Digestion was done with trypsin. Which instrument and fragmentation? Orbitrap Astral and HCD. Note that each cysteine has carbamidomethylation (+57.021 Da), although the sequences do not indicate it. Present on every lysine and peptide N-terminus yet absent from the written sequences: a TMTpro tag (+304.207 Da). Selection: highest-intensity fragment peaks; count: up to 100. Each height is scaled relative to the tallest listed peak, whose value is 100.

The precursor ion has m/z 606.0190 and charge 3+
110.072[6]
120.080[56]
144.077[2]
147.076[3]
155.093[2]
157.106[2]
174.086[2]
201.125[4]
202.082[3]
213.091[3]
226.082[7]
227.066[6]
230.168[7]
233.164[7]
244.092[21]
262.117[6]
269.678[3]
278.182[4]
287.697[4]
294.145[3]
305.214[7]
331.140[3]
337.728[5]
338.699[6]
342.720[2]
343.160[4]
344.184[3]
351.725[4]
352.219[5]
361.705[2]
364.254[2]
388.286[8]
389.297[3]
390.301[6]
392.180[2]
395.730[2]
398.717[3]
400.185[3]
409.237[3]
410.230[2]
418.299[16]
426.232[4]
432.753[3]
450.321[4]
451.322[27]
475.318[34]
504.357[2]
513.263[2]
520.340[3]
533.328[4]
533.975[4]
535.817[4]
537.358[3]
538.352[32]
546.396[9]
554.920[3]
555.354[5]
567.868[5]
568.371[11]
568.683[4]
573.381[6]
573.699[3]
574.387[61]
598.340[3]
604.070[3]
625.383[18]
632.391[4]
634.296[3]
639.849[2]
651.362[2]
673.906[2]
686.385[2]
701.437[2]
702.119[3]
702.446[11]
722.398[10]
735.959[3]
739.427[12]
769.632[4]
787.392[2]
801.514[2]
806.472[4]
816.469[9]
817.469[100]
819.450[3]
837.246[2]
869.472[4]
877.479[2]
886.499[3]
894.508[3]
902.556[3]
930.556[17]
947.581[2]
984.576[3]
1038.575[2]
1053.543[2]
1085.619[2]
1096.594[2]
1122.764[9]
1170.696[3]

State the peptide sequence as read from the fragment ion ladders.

The precursor appears at m/z 606.0190 with charge 3+; its neutral mass is 1815.035 Da.

y series, read from the C-terminus, starting from water plus a proton (19.018):
y1 451.322: +432.304 = K(+304.21)
y2 538.352: +87.030 = S
y3 625.383: +87.031 = S
y4 739.427: +114.044 = N
y5 886.499: +147.072 = F
Taking the last y ion from MH+ leaves 929.54 = a gap, not read here

The b-ion series, read from the N-terminus, with a start of 1.007 (one proton):
b1 418.299: +417.292 = L/I with the terminal +304.21
b2 475.318: +57.019 = G
b3 574.387: +99.069 = V
b4 702.446: +128.059 = Q
b5 817.469: +115.023 = D
b6 930.556: +113.087 = L/I

The peptide comes out as LGVQDLFNSSK, calculated mass 1815.039 Da. These steps cannot tell L from I.

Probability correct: 99%
Annotated peaks: 120.080 = F immonium | 174.086 = NS-CO internal | 202.082 = NS internal | 244.092 = QD internal | 262.117 = FN internal | 269.678 = y2^2 | 305.214 = whole tag | 343.160 = VQD internal | 361.705 = y4-NH3^2 | 390.301 = a1 | 400.185 = GVQD internal | 418.299 = b1 | 451.322 = y1 | 475.318 = b2 | 520.340 = y2-H2O | 538.352 = y2 | 546.396 = a3 | 574.387 = b3 | 625.383 = y3 | 702.446 = b4 | 722.398 = y4-NH3 | 739.427 = y4 | 817.469 = b5 | 869.472 = y5-NH3 | 886.499 = y5 | 902.556 = a6 | 930.556 = b6 | 1096.594 = y7-H2O